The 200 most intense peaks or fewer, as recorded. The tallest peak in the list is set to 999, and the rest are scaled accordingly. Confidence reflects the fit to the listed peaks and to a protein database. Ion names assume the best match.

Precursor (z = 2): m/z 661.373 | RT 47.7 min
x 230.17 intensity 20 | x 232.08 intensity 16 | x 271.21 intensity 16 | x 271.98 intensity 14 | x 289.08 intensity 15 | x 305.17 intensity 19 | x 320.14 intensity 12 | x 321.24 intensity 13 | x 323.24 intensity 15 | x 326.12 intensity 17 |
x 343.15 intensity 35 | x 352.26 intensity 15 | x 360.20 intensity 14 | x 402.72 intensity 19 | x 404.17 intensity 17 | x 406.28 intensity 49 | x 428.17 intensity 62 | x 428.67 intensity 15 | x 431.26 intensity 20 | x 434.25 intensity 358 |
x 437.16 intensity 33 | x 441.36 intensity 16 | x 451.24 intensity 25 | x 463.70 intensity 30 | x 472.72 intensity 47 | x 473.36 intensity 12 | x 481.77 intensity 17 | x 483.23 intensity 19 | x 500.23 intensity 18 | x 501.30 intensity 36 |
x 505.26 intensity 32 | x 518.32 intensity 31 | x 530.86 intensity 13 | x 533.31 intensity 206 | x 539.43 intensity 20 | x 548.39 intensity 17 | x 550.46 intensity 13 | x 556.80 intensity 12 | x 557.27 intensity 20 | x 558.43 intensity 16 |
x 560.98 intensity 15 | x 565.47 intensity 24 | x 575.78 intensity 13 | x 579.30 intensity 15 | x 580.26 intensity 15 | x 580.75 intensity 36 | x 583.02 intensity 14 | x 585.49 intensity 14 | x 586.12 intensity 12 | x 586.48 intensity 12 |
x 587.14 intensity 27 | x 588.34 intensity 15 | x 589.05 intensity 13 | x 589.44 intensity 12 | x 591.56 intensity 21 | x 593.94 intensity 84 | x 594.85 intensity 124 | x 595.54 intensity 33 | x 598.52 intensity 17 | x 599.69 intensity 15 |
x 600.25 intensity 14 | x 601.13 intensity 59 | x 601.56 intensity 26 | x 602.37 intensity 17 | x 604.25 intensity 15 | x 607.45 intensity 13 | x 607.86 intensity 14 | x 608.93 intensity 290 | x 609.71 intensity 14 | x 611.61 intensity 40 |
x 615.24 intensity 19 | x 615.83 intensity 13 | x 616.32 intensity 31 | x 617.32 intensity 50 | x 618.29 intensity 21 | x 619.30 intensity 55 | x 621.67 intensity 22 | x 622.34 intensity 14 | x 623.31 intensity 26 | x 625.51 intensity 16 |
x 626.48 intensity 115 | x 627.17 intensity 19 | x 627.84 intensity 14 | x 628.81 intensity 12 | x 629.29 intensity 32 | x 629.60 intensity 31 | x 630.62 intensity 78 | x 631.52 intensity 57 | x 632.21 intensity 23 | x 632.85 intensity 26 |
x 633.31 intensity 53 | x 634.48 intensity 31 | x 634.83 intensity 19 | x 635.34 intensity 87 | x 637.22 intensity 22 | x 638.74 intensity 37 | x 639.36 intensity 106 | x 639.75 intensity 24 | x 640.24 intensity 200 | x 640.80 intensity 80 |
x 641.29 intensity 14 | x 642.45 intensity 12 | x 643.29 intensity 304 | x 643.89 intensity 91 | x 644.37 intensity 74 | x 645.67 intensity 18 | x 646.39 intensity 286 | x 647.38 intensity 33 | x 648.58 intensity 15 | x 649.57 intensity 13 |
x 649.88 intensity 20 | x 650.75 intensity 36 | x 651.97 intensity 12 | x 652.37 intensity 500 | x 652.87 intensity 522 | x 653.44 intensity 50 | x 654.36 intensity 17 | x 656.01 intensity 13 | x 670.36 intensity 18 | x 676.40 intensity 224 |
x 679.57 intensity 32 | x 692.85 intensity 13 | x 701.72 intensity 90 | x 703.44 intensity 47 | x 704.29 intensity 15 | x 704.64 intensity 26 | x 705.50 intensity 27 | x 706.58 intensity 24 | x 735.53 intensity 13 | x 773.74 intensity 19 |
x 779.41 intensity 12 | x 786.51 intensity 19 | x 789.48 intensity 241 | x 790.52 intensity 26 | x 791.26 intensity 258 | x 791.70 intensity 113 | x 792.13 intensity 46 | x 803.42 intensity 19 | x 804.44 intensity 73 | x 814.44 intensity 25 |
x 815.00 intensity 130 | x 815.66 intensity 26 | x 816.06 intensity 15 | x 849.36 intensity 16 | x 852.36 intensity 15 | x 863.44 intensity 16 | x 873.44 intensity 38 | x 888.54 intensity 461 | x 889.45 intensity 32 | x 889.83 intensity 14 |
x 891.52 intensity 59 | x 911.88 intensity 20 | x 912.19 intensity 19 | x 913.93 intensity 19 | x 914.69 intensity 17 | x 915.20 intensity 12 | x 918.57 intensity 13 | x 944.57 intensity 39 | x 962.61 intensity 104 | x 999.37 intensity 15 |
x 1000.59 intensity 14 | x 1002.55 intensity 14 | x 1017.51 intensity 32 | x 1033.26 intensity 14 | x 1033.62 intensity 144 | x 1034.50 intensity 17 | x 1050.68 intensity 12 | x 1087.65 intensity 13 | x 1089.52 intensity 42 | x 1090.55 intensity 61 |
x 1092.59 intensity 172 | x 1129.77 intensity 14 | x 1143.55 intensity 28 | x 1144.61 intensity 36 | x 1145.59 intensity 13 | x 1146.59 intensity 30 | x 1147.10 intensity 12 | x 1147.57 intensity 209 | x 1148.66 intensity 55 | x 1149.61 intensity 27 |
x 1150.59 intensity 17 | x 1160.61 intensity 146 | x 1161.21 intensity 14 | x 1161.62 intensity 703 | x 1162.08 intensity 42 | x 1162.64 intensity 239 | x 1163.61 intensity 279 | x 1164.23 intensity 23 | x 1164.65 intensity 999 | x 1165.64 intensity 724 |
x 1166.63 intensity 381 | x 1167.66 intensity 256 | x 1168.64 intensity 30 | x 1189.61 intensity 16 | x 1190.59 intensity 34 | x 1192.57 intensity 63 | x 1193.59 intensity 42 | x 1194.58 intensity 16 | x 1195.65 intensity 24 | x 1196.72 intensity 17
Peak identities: [(652.37, "precursor-H2O²⁺"), (888.54, "y9"), (434.25, "b1"), (646.39, "b3"), (789.48, "y8"), (676.40, "y7"), (1147.57, "b9"), (533.31, "b2"), (1033.62, "b8"), (962.61, "b7"), (804.44, "b5"), (891.52, "b6"), (1148.66, "b9+i"), (619.30, "y6"), (406.28, "a1"), (703.44, "b4"), (944.57, "b7-H2O"), (873.44, "b6-H2O"), (501.30, "y5-NH3"), (343.15, "y3-NH3"), (647.38, "b3+i"), (505.26, "a2"), (889.45, "y9+i"), (518.32, "y5"), (790.52, "y8+i"), (1034.50, "b8+i"), (704.29, "b4+i")]
Top candidate: [+304.2071]-EVLGTSAANR
Chance of being right: 99%
Could also be: none close
Elemental formula: C49[13C]7H97N15[15N]2O19
Calculated mass: 1320.7322 Da
Matched intensity: 26%
Backbone bonds with an ion: 9 of 9

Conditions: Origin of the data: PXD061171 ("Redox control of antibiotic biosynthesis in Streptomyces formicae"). The specimen is from Streptomyces formicae. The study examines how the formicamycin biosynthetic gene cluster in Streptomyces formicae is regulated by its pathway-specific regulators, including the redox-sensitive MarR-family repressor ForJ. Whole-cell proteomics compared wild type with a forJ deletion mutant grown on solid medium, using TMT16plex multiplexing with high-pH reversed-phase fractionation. Proteolytic enzyme: trypsin. Note that the data were acquired on Orbitrap Eclipse with CID fragmentation. Fragment m/z values are accurate only to about 0.5.